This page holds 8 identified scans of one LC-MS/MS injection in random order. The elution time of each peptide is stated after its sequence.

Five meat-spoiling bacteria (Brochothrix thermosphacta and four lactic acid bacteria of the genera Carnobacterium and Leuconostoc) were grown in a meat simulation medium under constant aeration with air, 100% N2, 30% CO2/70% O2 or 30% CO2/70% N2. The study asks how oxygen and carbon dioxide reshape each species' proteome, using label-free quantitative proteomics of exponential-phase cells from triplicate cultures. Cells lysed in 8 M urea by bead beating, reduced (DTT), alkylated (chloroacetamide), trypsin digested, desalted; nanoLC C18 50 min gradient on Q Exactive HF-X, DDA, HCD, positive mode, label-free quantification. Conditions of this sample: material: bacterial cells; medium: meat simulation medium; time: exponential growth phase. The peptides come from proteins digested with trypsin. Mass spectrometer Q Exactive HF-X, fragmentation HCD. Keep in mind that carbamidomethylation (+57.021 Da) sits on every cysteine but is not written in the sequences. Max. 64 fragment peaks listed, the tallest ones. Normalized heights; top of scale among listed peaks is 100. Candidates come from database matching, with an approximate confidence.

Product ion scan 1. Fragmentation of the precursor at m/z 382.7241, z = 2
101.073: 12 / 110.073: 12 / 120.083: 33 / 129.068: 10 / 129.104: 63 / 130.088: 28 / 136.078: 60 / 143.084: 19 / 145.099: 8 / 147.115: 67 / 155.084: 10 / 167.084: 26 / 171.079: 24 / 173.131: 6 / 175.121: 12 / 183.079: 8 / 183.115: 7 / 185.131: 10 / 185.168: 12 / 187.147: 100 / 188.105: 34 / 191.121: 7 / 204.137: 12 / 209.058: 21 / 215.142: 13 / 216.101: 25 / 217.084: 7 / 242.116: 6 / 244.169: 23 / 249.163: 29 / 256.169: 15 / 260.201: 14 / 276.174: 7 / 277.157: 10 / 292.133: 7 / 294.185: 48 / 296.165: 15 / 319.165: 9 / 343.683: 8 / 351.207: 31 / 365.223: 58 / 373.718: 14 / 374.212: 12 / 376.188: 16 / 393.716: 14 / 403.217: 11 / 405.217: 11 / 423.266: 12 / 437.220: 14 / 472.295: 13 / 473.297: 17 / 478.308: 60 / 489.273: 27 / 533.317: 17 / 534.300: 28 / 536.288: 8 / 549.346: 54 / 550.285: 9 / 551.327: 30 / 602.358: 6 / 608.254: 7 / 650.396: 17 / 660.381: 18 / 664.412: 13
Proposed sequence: NTALAFK
P(correct): 99%
Fragment matches:
* 147.115 = y1
* 129.104 = y1-H2O
* 478.308 = y4
* 365.223 = y3
* 549.346 = y5
* 294.185 = y2
* 188.105 = a2
* 120.083 = immonium F
* 130.088 = y1-NH3
* 216.101 = b2
* 650.396 = y6
* 256.169 = ALA internal
* 373.718 = precursor-H2O^2
* 374.212 = precursor-NH3^2
* 277.157 = y2-NH3
* 276.174 = y2-H2O
Eluted at 36.5 min

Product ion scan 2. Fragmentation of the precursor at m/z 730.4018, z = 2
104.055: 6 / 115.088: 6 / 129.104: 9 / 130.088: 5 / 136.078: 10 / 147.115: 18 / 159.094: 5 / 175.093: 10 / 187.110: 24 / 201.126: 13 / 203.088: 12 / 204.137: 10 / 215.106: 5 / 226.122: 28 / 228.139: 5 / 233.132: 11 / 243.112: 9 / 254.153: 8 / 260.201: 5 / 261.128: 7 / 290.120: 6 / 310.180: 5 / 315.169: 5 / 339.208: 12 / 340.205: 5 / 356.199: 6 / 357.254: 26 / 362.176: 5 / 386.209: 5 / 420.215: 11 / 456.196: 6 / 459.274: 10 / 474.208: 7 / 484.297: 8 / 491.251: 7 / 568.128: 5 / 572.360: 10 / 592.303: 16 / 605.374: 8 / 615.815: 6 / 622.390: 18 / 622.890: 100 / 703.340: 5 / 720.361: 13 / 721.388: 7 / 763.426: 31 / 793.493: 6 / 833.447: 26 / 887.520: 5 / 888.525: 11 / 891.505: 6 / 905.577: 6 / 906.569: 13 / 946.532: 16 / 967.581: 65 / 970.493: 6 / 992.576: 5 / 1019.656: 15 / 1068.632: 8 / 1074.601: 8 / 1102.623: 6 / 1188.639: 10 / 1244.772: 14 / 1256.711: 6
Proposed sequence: ASINQLLQTASEGK
P(correct): 99%
Fragment matches:
* 833.447 = y8
* 187.110 = y2-NH3
* 147.115 = y1
* 946.532 = y9
* 592.303 = y6
* 720.361 = y7
* 420.215 = y4
* 204.137 = y2
* 1188.639 = y11
* 129.104 = y1-H2O
* 254.153 = b3-H2O
* 1074.601 = y10
* 491.251 = y5
* 721.388 = precursor-H2O^2
* 356.199 = INQ internal
* 703.340 = y7-NH3
* 130.088 = y1-NH3
* 315.169 = y3-H2O
* 386.209 = b4
Eluted at 51.9 min

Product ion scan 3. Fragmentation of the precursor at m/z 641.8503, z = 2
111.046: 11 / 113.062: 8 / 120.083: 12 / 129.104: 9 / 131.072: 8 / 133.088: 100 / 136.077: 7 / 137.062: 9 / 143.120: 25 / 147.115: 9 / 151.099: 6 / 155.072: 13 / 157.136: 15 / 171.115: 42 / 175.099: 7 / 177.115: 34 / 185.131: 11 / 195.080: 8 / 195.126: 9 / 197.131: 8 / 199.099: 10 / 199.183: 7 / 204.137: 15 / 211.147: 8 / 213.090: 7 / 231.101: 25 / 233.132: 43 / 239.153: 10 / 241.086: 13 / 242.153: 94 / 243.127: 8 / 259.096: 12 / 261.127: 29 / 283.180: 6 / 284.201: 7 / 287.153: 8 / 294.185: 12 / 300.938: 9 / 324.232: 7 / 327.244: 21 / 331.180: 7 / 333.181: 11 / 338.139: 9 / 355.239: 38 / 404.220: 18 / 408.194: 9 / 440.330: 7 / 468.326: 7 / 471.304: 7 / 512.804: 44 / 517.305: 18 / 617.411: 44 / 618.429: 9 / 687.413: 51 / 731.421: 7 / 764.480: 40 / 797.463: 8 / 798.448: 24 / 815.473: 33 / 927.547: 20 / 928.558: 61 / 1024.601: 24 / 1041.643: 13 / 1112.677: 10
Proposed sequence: EEPYFPLIFK
P(correct): 99%
Fragment matches:
* 512.804 = y8^2
* 617.411 = y5
* 764.480 = y6
* 231.101 = a2
* 1024.601 = y8
* 927.547 = y7
* 241.086 = b2-H2O
* 294.185 = y2
* 120.083 = immonium F
* 259.096 = b2
* 338.139 = b3-H2O
* 129.104 = y1-H2O
* 147.115 = y1
* 408.194 = PYF internal
* 731.421 = PYFPLI internal
* 471.304 = FPLI internal
* 136.077 = immonium Y
* 324.232 = PLI internal
Probable second peptide in the scan: GLAILQGILAEGK (2+, m/z 641.89): b2 171.115, y2 204.137, b3 242.153, y3 333.181, b4 355.239, y4 404.220, b5 468.326, y5 517.305, y7 687.413, y8 815.473, y9 928.558, y10 1041.643, y11 1112.677
Eluted at 61.4 min

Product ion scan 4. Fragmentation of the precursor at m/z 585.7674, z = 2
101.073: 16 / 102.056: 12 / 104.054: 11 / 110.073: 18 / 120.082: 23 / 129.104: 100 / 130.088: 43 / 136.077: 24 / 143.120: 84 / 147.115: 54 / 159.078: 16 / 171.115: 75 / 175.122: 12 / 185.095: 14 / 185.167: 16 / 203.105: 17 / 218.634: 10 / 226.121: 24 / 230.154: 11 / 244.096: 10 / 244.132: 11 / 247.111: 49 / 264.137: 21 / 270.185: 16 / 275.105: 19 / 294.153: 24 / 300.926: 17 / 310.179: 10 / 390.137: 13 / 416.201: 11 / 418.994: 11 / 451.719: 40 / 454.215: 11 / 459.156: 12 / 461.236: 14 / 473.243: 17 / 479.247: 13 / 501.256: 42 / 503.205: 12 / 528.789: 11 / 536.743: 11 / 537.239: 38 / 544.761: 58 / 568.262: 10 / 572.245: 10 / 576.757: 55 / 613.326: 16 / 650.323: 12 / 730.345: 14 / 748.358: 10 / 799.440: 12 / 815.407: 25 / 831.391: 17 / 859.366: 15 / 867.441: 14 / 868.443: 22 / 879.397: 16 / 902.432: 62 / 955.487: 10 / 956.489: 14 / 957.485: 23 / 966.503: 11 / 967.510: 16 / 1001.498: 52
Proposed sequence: QYDNINEM[+15.9949]K
P(correct): 99%
Fragment matches:
* 129.104 = y1-H2O
* 576.757 = precursor-H2O^2
* 147.115 = y1
* 130.088 = y1-NH3
* 537.239 = y4
* 136.077 = immonium Y
* 294.153 = y2
* 264.137 = a2
* 275.105 = b2-NH3
* 473.243 = y4-CH4SO
* 879.397 = y7
* 101.073 = a1
* 859.366 = b7-H2O
* 390.137 = b3-NH3
* 650.323 = y5
* 102.056 = immonium E
* 230.154 = y2-CH4SO
* 104.054 = immonium M
Eluted at 26.7 min

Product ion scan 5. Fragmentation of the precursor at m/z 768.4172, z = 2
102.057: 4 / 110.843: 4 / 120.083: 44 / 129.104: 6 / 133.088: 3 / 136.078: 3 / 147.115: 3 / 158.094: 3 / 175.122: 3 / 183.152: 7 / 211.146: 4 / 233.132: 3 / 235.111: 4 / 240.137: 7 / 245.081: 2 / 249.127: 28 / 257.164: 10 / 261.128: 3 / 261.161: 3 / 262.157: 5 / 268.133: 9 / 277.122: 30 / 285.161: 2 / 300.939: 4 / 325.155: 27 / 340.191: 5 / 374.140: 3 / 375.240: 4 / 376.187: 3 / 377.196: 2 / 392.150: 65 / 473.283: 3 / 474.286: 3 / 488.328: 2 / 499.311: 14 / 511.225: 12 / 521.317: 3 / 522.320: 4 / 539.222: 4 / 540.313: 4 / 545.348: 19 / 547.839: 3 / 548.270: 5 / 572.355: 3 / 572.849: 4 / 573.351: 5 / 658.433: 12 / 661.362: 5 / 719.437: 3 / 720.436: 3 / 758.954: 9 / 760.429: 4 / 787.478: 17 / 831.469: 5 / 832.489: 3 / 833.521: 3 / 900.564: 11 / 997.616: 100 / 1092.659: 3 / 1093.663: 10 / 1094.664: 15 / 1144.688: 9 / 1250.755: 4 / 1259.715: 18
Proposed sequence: FEDFPIEIGLLSR
P(correct): 99%
Fragment matches:
* 997.616 = y9
* 392.150 = b3
* 120.083 = immonium F
* 277.122 = b2
* 249.127 = a2
* 545.348 = y5
* 1259.715 = y11
* 787.478 = y7
* 499.311 = y9^2
* 511.225 = a4
* 658.433 = y6
* 900.564 = y8
* 1144.688 = y10
* 183.152 = PI-CO internal
* 573.351 = y10^2 M+1
* 340.191 = PIE internal
* 262.157 = y2
* 375.240 = y3
* 211.146 = PI internal
* 102.057 = immonium E
* 572.849 = y10^2
* 539.222 = b4
* 175.122 = y1
* 158.094 = y1-NH3
* 374.140 = b3-H2O
* 245.081 = ED internal
* 488.328 = y4
Eluted at 63.4 min

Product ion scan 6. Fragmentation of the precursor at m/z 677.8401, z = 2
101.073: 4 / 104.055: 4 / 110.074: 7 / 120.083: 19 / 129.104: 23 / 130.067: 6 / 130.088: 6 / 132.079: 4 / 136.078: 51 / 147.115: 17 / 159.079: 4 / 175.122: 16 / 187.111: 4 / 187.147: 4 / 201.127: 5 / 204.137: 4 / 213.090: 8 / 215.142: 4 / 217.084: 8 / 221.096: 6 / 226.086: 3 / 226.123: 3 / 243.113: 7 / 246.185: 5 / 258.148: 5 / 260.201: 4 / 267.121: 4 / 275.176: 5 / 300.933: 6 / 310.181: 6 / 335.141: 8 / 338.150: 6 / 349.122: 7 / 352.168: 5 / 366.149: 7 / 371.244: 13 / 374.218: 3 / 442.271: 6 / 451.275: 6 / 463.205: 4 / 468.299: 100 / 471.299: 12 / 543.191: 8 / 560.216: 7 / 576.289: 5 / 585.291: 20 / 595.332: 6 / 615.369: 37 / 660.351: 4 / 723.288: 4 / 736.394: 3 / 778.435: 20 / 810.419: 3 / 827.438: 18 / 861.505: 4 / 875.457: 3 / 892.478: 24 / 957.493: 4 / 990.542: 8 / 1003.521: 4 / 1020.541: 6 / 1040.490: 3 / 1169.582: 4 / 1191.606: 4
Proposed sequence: YGNQNYFPPVR
P(correct): 99%
Fragment matches:
* 468.299 = y4
* 136.078 = immonium Y
* 615.369 = y5
* 892.478 = y7
* 778.435 = y6
* 120.083 = immonium F
* 175.122 = y1
* 371.244 = y3
* 335.141 = b3
* 243.113 = NQ internal
* 560.216 = b5-NH3
* 451.275 = y4-NH3
* 1020.541 = y8
* 221.096 = b2
* 1003.521 = y8-NH3
* 1191.606 = y10
* 101.073 = immonium Q
* 463.205 = b4
* 723.288 = b6-NH3
* 875.457 = y7-NH3
Eluted at 45.1 min

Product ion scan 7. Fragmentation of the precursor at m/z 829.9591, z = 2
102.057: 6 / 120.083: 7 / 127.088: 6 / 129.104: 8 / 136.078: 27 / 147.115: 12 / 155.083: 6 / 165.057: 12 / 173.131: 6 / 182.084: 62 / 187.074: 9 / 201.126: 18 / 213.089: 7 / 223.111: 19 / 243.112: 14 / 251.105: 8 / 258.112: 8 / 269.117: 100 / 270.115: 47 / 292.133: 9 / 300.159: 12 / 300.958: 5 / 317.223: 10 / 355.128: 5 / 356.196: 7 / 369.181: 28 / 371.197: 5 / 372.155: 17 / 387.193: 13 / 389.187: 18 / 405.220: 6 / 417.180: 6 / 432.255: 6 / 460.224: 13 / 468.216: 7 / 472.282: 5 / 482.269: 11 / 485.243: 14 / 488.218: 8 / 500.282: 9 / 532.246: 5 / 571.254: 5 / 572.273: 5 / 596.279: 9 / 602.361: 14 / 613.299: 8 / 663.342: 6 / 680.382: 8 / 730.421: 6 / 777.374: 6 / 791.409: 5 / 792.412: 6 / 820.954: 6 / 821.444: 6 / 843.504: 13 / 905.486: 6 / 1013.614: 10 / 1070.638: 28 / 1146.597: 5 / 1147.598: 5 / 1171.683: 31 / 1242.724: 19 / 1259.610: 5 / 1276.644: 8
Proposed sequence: GPDFATGGILQGLDGIK
P(correct): 90%
Fragment matches:
* 270.115 = b3
* 1171.683 = y12
* 1070.638 = y11
* 1242.724 = y13
* 389.187 = a4
* 602.361 = y6
* 843.504 = y8
* 460.224 = a5
* 147.115 = y1
* 1013.614 = y10
* 317.223 = y3
* 488.218 = b5
* 129.104 = y1-H2O
* 120.083 = immonium F
* 730.421 = y7
* 127.088 = a2
* 155.083 = b2
* 432.255 = y4
* 417.180 = b4
* 820.954 = precursor-H2O^2
* 821.444 = precursor-NH3^2
* 532.246 = PDFAT internal
* 571.254 = b6-H2O
Eluted at 59.3 min

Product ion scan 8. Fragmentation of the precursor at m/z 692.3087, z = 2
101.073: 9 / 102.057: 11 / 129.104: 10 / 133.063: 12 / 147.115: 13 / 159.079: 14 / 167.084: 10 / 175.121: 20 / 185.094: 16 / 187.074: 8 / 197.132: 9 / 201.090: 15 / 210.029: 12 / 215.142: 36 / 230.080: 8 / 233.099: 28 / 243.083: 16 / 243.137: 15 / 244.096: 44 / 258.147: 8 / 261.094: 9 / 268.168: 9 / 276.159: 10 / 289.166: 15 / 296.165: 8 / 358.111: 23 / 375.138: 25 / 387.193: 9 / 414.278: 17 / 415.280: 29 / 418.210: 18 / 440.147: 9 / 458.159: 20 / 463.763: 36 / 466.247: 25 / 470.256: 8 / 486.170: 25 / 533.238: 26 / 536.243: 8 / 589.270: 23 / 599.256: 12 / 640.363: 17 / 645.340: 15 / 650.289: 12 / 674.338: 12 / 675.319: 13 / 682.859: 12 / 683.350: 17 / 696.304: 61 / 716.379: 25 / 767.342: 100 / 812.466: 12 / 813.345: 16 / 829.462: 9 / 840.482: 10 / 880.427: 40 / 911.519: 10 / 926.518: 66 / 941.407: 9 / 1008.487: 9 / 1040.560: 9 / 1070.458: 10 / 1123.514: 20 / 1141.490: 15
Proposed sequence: EMDQLAYDENR
P(correct): 99%
Fragment matches:
* 767.342 = y6
* 696.304 = y5
* 880.427 = y7
* 233.099 = a2
* 533.238 = y4
* 375.138 = MDQ internal
* 486.170 = b4-H2O
* 358.111 = b3-H2O
* 175.121 = y1
* 1123.514 = y9
* 418.210 = y3
* 243.083 = b2-H2O
* 289.166 = y2
* 599.256 = b5-H2O
* 102.057 = a1
* 261.094 = b2
* 1008.487 = y8
* 101.073 = immonium Q
Probable second peptide in the scan: ELAEQYNMEEK (2+, m/z 692.32): y1 147.115, b2 243.137, y2 276.159, y4 536.243, y5 650.289, y8 1070.458, y9 1141.490
Eluted at 37.0 min